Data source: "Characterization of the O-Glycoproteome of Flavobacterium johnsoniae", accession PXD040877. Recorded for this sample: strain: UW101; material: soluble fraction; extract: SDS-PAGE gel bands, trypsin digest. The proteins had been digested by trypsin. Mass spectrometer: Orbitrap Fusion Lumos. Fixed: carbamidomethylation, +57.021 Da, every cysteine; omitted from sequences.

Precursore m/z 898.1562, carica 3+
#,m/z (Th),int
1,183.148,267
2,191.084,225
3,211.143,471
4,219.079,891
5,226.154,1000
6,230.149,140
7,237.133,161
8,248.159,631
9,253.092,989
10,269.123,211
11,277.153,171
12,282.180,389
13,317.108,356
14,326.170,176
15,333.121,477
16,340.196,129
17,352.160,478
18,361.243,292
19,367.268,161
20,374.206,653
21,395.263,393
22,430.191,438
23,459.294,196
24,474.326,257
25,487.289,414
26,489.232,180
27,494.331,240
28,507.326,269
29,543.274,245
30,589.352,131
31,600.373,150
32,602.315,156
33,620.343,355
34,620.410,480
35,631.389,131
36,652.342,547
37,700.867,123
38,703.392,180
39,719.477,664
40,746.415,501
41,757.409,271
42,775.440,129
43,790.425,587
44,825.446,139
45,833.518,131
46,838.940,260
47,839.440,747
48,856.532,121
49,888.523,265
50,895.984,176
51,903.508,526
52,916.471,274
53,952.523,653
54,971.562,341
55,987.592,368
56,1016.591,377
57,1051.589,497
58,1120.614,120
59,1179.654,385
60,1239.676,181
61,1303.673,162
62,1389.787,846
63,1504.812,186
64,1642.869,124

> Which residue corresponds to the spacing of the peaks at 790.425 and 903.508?
The match is leucine or isoleucine (L/I): gap 113.083, residue mass 113.084.

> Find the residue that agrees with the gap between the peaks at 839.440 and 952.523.
Peak-to-peak difference 113.083; matches leucine or isoleucine (L/I), residue mass 113.084.

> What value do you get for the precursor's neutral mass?
The calculation (m/z − 1.00728) × 3 returns 2691.447 Da.

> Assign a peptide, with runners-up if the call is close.
M(ox)ANPKPLAIVHDPLYIISNDLLTK
P(correct): 99%

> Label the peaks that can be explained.
226.154 → internal PK
253.092 → internal HD
219.079 → b2
1389.787 → y12
839.440 → b8
952.523 → b9
374.206 → internal PLY
248.159 → y2
790.425 → y7
652.342 → b12^2
903.508 → y8
1051.589 → b10
620.410 → internal PKPLAI
352.160 → internal VHD
333.121 → b3
211.143 → internal PL
430.191 → internal ISND
487.289 → internal PLYI
395.263 → internal PLAI
282.180 → internal PLA
1179.654 → y10
1016.591 → y9
987.592 → b10-CH4SO
317.108 → internal SND
361.243 → y3
757.409 → b14^2
507.326 → internal PKPLA
183.148 → internal PL-CO
888.523 → b9-CH4SO
838.940 → b15^2
474.326 → y4
494.331 → internal PLAIV
191.084 → a2
269.123 → b3-CH4SO
1504.812 → y13
1239.676 → b12-CH4SO
489.232 → internal DPLY
703.392 → y6
326.170 → internal DPL
277.153 → internal LY
1303.673 → b12
237.133 → internal VH
600.373 → internal PLYII
230.149 → y2-H2O
631.389 → internal PLAIVH
589.352 → y5
775.440 → b8-CH4SO
340.196 → internal NPK
700.867 → b13^2

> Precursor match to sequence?
The mass error is -7.5 ppm, as the calculated m/z is 898.1629.

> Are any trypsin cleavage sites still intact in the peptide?
Zero missed sites.